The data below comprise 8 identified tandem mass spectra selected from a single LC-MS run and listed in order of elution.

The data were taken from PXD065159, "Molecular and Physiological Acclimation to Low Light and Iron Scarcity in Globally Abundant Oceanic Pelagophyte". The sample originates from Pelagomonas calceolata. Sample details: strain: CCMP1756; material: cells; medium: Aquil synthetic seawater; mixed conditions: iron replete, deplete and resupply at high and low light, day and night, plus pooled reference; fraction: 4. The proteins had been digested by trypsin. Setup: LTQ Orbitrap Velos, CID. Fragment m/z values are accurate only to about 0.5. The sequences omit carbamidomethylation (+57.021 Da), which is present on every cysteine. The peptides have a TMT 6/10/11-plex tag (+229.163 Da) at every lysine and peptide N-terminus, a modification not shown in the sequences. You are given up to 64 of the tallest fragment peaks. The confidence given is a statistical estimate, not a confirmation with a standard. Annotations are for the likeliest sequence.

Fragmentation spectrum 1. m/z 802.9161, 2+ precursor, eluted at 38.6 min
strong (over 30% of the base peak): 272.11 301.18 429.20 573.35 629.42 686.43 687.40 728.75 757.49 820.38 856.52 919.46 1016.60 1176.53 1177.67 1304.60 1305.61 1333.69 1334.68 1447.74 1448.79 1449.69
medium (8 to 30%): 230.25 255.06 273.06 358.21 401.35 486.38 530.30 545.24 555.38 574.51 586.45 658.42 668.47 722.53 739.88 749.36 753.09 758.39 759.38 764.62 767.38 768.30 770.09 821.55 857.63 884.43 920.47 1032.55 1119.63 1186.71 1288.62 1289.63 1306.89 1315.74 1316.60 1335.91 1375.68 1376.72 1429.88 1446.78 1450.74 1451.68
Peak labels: y(2) +PR (272.11) | y(6) (749.36) | y(7) +A (820.38) | y(8) +V (919.46) | y(9) +I (1032.55) | y(10) +S (1119.63) | y(11) +G (1176.53) | y(12) +Q (1304.60) | b(1) +A (301.18) | b(2) +Q (429.20) | b(3) +G (486.38) | b(4) +S (573.35) | b(5) +I (686.43) | b(7) +VA (856.52) | b(8) +C (1016.60) | b(11) +STE (1333.69) | b(4)-H2O (555.38) | b(5)-H2O (668.47) | b(6)-H2O (767.38) | b(10)-H2O (1186.71) | b(11)-H2O (1315.74) | a(4) (545.24) | a(5) (658.42) | a(2) or y(3) (401.35) | b(4) isotope (574.51) | b(5) isotope (687.40) | y(7) isotope (821.55) | b(7) isotope (857.63) | y(8) isotope (920.47) | y(11) isotope (1177.67) | b(11) isotope (1334.68)
Best match: AQGSIVACSTEPR (very high)
Bonds covered: 9 of 12
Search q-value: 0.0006
Neutral mass: 1603.818 Da
Order taken from the database: S9-E11, P12-R13

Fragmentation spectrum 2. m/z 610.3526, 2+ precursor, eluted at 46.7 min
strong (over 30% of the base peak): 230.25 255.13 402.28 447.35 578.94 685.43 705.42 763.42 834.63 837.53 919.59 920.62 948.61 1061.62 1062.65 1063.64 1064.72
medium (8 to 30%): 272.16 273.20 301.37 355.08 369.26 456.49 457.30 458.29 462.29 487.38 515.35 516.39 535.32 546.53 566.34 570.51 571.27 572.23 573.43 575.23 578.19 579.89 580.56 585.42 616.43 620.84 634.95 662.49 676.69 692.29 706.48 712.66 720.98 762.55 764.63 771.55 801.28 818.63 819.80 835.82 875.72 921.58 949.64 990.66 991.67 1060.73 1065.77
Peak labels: y(2) +PR (272.16) | y(4) +AN (457.30) | y(6) +TF (705.42) | y(7) +I (818.63) | y(8) +T (919.59) | b(1) +A (301.37) | b(2) +T (402.28) | b(3) +I (515.35) | b(4) +T (616.43) | b(5) +F (763.42) | b(6) +A (834.63) | b(7) +N (948.61) | y(3)-NH3 (369.26) | a(3) (487.38) | y(6) isotope (706.48) | y(7) isotope (819.80) | b(6) isotope (835.82) | y(8) isotope (920.62) | b(7) isotope (949.64)
Best match: ATITFANPR (very high)
Bonds covered: 7 of 8
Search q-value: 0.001
Protein match: RRM domain-containing protein (PCAL00307_LOCUS21240, A0A7S4A7A0)
Species: Pelagomonas calceolata
Neutral mass: 1218.691 Da
Order taken from the database: P8-R9

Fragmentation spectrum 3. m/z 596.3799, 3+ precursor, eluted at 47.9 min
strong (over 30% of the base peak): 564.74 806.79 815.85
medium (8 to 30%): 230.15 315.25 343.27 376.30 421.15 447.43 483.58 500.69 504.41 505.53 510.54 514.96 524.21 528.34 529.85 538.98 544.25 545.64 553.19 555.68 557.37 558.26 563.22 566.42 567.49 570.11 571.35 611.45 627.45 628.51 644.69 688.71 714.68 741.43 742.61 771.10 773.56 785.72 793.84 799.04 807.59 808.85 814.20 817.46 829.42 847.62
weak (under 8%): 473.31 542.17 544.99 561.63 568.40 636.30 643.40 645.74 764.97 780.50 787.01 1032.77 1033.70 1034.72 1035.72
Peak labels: y(6)++ (473.31) | y(7)++ +T (524.21) | b(1) +I (343.27) | b(8)++ (564.74) | b(10)++ +QK (806.79) | y(3)-NH3 (643.40) | b(3)-NH3 (611.45) | b(7)++ or y(7)-H2O++ (514.96) | b(9)++ or b(3) (628.51) | b(4) or y(4)-H2O (741.43)
Best match: IRELTSVVQKR (very high)
Bonds covered: 5 of 10
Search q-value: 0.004
Protein match: 40S ribosomal protein S3 (PCAL00307_LOCUS21787, A0A7S4EDU1)
Species: Pelagomonas calceolata
Neutral mass: 1786.118 Da
Order taken from the database: R2-L4, S6-V8, Q9-K10

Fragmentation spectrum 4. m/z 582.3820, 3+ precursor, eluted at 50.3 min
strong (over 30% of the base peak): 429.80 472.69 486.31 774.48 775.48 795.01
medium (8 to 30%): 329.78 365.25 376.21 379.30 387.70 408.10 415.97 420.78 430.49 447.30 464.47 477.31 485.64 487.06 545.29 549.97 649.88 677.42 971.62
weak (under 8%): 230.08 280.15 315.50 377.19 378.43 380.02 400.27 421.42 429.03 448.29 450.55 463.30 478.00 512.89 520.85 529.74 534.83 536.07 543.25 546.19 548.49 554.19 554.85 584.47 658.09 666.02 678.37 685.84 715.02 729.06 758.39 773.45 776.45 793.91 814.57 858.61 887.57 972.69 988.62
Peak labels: y(1) +K (376.21) | y(2) +A (447.30) | y(4) +VM (677.42) | y(5) +P (774.48) | y(5)++ (387.70) | y(6) +I (887.57) | y(7) +T (988.62) | b(2)++ +KA (329.78) | b(4) +VT (858.61) | b(4)++ (429.80) | b(5) +I (971.62) | b(5)++ (486.31) | b(6)++ +P (534.83) | b(7)++ +V (584.47) | b(8)++ +M (649.88) | b(5)-H2O++ (477.31) | b(3)++ or y(5)-NH3++ (379.30) | y(1) isotope (377.19) | y(2) isotope (448.29) | y(4) isotope (678.37) | y(5) isotope (775.48) | b(5) isotope (972.69)
Best match: KAVTIPVMAK (very high)
Bonds covered: 8 of 9
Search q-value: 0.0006
Neutral mass: 1744.124 Da
Order taken from the database: K1-A2

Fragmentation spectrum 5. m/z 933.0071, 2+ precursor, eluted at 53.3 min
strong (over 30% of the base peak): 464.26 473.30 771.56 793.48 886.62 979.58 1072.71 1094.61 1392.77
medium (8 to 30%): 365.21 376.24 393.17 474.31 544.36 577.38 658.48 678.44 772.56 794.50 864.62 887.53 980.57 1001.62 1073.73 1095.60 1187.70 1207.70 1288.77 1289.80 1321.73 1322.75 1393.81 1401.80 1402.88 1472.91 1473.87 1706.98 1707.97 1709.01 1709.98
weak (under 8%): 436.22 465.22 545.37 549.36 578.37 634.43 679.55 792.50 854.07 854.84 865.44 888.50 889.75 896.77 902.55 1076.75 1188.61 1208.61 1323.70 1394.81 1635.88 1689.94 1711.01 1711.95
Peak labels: y(1) +K (376.24) | y(2) +P (473.30) | y(3) +A (544.36) | y(4) +N (658.48) | y(5) +L (771.56) | y(6) +D (886.62) | y(7) +D (1001.62) | y(8) +A (1072.71) | y(9) +D (1187.70) | y(10) +T (1288.77) | y(11) +L (1401.80) | y(12) +A (1472.91) | b(1) +Y (393.17) | b(2) +A (464.26) | b(3) +L (577.38) | b(4) +T (678.44) | b(5) +D (793.48) | b(6) +A (864.62) | b(7) +D (979.58) | b(8) +D (1094.61) | b(9) +L (1207.70) | b(10) +N (1321.73) | b(11) +A (1392.77) | a(1) (365.21) | a(2) (436.22) | a(3) (549.36) | b(2) isotope (465.22) | y(2) isotope (474.31) | y(3) isotope (545.37) | b(3) isotope (578.37) | b(4) isotope (679.55) | y(5) isotope (772.56) | b(5) isotope (794.50) | b(6) isotope (865.44) | y(6) isotope (887.53) | b(7) isotope (980.57) | y(8) isotope (1073.73) | b(8) isotope (1095.60) | y(9) isotope (1188.61) | b(9) isotope (1208.61) | y(10) isotope (1289.80) | b(10) isotope (1322.75) | b(11) isotope (1393.81) | y(11) isotope (1402.88)
Best match: YALTDADDLNAPK (very high)
Bonds covered: 12 of 12
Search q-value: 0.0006
Neutral mass: 1864.000 Da
Order taken from the database: none

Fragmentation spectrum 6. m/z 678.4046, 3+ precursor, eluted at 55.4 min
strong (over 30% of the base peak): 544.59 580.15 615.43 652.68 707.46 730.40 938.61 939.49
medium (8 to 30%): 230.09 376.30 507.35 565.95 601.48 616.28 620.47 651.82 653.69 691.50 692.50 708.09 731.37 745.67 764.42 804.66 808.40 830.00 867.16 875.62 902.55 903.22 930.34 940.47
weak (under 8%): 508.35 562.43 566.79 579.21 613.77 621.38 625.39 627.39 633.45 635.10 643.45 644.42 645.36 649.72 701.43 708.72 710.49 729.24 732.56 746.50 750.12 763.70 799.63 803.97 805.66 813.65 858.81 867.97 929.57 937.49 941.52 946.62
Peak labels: y(1) +K (376.30) | y(2) +M (507.35) | y(3) +L (620.47) | y(4) +A (691.50) | y(5) +L (804.66) | y(6) +A (875.62) | y(7) +A (946.62) | y(8)++ +K (652.68) | y(10)++ +AD (745.67) | y(12)++ +NE (867.16) | b(5) (730.40) | b(6)++ +K (544.59) | b(7)++ +A (580.15) | b(10)++ +ALA (707.46) | b(11)++ +L (764.42) | b(4) or b(8)++ (615.43) | y(2) isotope (508.35) | y(3) isotope (621.38) | y(4) isotope (692.50) | b(5) isotope (731.37)
Best match: ANEADKAALALMK (very high)
Bonds covered: 10 of 12
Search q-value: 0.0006
Protein match: Uncharacterized protein (PECAL_5P27350, A0A8J2T1V6)
Species: Pelagomonas calceolata
Neutral mass: 2032.192 Da
Order taken from the database: N2-E3, A4-D5

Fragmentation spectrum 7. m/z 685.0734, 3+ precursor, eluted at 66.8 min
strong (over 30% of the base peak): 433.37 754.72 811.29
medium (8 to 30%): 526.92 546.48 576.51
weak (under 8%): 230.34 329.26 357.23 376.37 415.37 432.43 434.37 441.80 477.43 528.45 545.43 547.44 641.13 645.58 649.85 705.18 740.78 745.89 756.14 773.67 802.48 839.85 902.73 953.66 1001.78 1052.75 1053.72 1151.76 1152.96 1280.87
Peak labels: y(1) +K (376.37) | y(2) +G (433.37) | y(3) +L (546.48) | y(4) +V (645.58) | y(5) +Q (773.67) | y(6) +E (902.73) | y(7) +V (1001.78) | b(1) +V (329.26) | b(7) (953.66) | b(7)++ (477.43) | b(8) +V (1052.75) | b(8)++ (526.92) | b(9) +V (1151.76) | b(9)++ (576.51) | b(10) +E (1280.87) | b(10)++ (641.13) | b(11)++ +Q (705.18) | b(12)++ +V (754.72) | b(13)++ +L (811.29) | b(14)++ +G (839.85) | y(2)-H2O (415.37) | y(3)-H2O (528.45) | y(2) isotope (434.37) | y(3) isotope (547.44) | b(8) isotope (1053.72) | b(9) isotope (1152.96)
Best match: VPIDNNAVVEQVLGK (very high)
Bonds covered: 9 of 14
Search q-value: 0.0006
Protein match: Ribosomal protein L30 ferredoxin-like fold domain-containing protein (PCAL00307_LOCUS12608, A0A7S4E8W3)
Species: Pelagomonas calceolata
Neutral mass: 2052.198 Da
Order taken from the database: P2-A7

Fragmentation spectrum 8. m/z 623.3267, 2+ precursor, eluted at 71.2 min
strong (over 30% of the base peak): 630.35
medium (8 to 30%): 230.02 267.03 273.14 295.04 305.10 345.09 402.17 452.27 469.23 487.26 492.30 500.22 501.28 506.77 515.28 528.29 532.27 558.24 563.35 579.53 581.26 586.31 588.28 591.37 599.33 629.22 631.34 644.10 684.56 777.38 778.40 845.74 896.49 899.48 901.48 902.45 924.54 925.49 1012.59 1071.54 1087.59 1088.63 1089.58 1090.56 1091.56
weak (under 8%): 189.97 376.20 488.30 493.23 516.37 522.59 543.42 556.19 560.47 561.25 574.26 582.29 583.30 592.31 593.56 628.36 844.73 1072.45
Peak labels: y(3) +FFR (469.23) | y(7) (901.48) | b(1) +D (345.09) | b(2) +G (402.17) | b(3) +L (515.28) | b(4) +D (630.35) | b(5) +F (777.38) | b(6) +F (924.54) | b(7) +F (1071.54) | y(3)-NH3 (452.27) | y(4)-NH3 (599.33) | a(3) (487.26) | a(6) (896.49) | b(3) isotope (516.37) | b(4) isotope (631.34) | b(5) isotope (778.40) | y(7) isotope (902.45) | b(6) isotope (925.49) | b(7) isotope (1072.45)
Best match: DGLDFFFR (very high)
Bonds covered: 7 of 7
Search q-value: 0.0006
Neutral mass: 1244.639 Da
Order taken from the database: none